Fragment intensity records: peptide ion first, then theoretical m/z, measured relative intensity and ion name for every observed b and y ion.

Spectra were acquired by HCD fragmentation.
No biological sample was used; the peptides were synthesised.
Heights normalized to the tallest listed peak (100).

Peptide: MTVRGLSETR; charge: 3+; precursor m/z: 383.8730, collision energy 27
(175.119 2) y1;
(233.095 2) b2;
(276.167 14) y2;
(405.209 2) y3;
(409.728 3) y7^2+;
(459.262 35) y8^2+;
(492.241 6) y4;
(509.786 100) y9^2+;
(662.347 3) y6

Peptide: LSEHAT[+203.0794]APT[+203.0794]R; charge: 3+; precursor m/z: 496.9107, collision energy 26
(175.119 5) y1;
(201.123 4) b2;
(467.225 40) b4;
(479.246 36) y2;
(538.262 63) b5;
(576.299 100) y3;
(647.336 40) y4

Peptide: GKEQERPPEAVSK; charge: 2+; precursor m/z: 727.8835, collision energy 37
(147.113 36) y1;
(186.124 33) b2;
(234.145 93) y2;
(315.166 15) b3;
(333.213 14) y3;
(561.781 34) b10^2+;
(611.315 15) b11^2+;
(727.398 30) y7;
(728.369 100) b6;
(1051.517 29) b9;
(1122.554 34) b10;
(1140.601 17) y10;
(1221.622 34) b11;
(1269.643 31) y11

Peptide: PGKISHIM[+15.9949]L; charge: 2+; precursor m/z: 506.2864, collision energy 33
(132.102 14) y1;
(155.081 32) b2;
(279.137 94) y2;
(283.176 53) b3;
(310.679 23) b6^2+;
(367.221 78) b7^2+;
(392.221 30) y3;
(396.261 43) b4;
(429.249 15) y7^2+;
(440.739 88) b8^2+;
(457.760 21) y8^2+;
(483.293 23) b5;
(529.280 30) y4;
(616.312 65) y5;
(620.352 69) b6;
(729.396 86) y6;
(733.436 62) b7;
(857.491 31) y7;
(914.513 100) y8